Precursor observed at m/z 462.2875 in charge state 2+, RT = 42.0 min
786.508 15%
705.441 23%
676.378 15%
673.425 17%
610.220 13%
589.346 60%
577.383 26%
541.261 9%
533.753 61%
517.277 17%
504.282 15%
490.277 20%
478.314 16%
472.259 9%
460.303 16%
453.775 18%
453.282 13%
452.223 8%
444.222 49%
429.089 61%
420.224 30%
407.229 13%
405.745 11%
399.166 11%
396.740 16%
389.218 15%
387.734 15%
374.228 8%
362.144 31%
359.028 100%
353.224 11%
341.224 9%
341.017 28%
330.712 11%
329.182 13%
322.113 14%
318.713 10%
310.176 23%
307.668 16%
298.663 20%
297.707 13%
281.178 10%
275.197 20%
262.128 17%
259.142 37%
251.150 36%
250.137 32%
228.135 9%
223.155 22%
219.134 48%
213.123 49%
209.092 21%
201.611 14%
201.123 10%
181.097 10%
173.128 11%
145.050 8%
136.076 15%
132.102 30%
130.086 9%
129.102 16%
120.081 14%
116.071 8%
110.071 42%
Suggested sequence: HLKVVQSL
Assignment confidence: 0.99
Modifications: none | Source protein: Protein fem-1 homolog C (FEM1C, Q96JP0) | Organism: Homo sapiens | Measured neutral mass: 922.560 Da | Residues whose order the peaks leave open: K3-V4
Explained peaks:
y1	132.102
y2	219.134
y6	673.425
y7	786.508
b2	251.150
b4	478.314
b5	577.383
b6	705.441
b6^2	353.224
b7^2	396.740
y2-H2O	201.123
y3-H2O	329.182
b4-H2O	460.303
b7-H2O^2	387.734
a2	223.155
prec-H2O^2	453.282
prec-NH3^2	453.775
H immonium	110.071

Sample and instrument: The sample was obtained from Homo sapiens. Sample details: extract: HLA-I bound peptides (immunoprecipitation). The peptides went into the measurement without being digested by a protease. Precursors were fragmented using HCD; instrument: Orbitrap Fusion Lumos.